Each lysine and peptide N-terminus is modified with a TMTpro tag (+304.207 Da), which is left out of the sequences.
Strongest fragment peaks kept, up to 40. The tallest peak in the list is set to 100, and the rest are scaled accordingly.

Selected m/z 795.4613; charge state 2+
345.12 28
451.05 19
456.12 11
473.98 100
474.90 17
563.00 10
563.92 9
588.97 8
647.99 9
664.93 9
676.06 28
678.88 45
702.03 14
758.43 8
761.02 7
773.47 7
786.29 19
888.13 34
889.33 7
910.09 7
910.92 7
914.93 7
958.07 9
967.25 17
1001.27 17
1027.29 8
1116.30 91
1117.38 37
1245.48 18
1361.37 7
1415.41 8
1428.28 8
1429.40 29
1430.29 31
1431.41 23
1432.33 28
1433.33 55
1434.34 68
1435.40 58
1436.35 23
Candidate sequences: {"GSNLLVLDEGIR": "very strong, 99%"}
PTMs: only the fixed ones
Elemental formula: C63[13C]7H121N17[15N]2O22
Cleavages seen: 7 of 11
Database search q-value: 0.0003
Order not fixed by the main ion series: G1-N3, L5-V6, G10-I11
Assignments:
y3: 345.12
y4: 473.98
y4 M+1: 474.90
b3: 563.00
y5: 588.97
a4: 647.99
b4: 676.06
y6: 702.03
a5: 761.02
parent-H2O²⁺: 786.29
b6: 888.13
b6 M+1: 889.33
b7: 1001.27
y9: 1027.29
b8: 1116.30
b8 M+1: 1117.38
b9: 1245.48
b11: 1415.41

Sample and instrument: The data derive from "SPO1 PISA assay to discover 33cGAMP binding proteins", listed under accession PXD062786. Derived from Bacillus phage SPO1. Experimental condition: material: phage-infected cell lysate; extract: soluble protein after heat treatment (PISA); multiplexed conditions: buffer control, 3′3′-cGAMP 200 µM, 3′3′-cGG 200 µM; heat gradient 48–58 °C. Protease: trypsin. Fragmentation was carried out by CID, with Orbitrap Eclipse as the instrument. Fragment masses are of low resolution, good to about 0.5 m/z.